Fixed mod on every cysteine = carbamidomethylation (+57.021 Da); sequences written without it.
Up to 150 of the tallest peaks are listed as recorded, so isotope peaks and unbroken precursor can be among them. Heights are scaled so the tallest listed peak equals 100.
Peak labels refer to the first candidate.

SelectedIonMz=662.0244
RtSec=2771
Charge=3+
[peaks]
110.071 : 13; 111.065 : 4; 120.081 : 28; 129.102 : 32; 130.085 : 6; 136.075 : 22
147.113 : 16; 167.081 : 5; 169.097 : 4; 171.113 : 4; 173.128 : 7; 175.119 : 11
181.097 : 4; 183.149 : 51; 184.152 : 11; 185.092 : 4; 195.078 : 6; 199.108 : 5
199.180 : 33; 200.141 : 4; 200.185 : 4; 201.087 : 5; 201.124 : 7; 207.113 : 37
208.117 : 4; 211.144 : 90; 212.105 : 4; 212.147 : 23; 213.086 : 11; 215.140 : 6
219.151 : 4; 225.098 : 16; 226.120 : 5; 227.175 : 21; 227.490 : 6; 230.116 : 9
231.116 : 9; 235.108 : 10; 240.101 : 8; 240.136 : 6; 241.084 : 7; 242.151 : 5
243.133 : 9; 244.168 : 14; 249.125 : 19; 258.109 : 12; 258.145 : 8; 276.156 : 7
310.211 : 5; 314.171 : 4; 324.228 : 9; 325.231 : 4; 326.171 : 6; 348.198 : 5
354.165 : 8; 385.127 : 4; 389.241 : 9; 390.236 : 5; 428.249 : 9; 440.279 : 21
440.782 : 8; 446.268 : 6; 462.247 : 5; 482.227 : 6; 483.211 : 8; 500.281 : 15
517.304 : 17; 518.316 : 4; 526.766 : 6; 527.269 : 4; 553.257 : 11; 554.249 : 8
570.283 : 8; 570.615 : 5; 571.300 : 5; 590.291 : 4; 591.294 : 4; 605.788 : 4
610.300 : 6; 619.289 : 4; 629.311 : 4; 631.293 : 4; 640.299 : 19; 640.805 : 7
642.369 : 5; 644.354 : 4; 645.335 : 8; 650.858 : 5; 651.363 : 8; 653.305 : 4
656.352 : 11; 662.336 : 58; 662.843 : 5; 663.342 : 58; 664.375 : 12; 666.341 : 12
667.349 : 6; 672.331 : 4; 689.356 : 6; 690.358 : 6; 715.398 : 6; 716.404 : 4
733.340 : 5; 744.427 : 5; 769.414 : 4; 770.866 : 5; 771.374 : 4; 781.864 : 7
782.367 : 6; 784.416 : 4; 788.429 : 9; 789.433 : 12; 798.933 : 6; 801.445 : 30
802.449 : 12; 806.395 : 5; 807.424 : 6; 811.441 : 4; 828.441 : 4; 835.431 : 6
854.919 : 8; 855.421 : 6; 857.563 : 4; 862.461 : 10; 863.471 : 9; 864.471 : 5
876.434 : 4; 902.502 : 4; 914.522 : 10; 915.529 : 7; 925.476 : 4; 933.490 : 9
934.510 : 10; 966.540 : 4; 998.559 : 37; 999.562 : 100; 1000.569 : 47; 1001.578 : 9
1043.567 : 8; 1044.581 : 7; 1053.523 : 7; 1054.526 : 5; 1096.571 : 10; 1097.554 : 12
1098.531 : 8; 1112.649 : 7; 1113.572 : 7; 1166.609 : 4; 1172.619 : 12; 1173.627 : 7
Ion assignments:
147.113	y(1) +K
276.156	y(2) +E
389.241	y(3) +L
517.304	y(4) +Q
744.427	y(6) +NI
801.445	y(7) +G
914.522	y(8) +I
1043.567	y(9) +E
1172.619	y(10) +E
650.858	y(11)++ +K
258.109	b(2) +QE
129.102	y(1)-H2O
130.085	y(1)-NH3
258.145	y(2)-H2O
784.416	y(7)-NH3
798.933	y(14)-NH3++
240.101	b(2)-H2O
241.084	b(2)-NH3
354.165	b(3)-NH3
482.227	b(4)-H2O
483.211	b(4)-NH3
553.257	b(5)-H2O
554.249	b(5)-NH3
666.341	b(6)-H2O
462.247	b(8)-H2O++
1053.523	b(9)-NH3
526.766	b(9)-H2O++
1166.609	b(10)-NH3
230.116	a(2)
656.352	precursor-NH3+++
314.171	int(IEA)
527.269	b(9)-H2O++ 13C
651.363	y(11)++ 13C
667.349	b(6)-H2O 13C
802.449	y(7) 13C
915.529	y(8) 13C
1054.526	b(9)-NH3 13C
1173.627	y(10) 13C
Top candidate: QEIEALKEEIGNIQLEK
Confidence in the match: 99%
PTMs: none | Monoisotopic mass: 1983.0524 Da | Explained intensity: 21% | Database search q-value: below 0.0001 | Protein: Kinectin 1 (KTN1, A0AAA9SFW6) | Position in protein: 836-852 | Taxon: Bos taurus | Precursor neutral mass: 1983.051 Da

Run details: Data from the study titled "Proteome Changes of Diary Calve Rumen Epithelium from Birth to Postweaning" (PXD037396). The sample was taken from Bos taurus. Conditions of this sample: strain: Holstein; material: rumen epithelium. Proteins were proteolysed with trypsin. Instrument and fragmentation method: Q Exactive HF, HCD.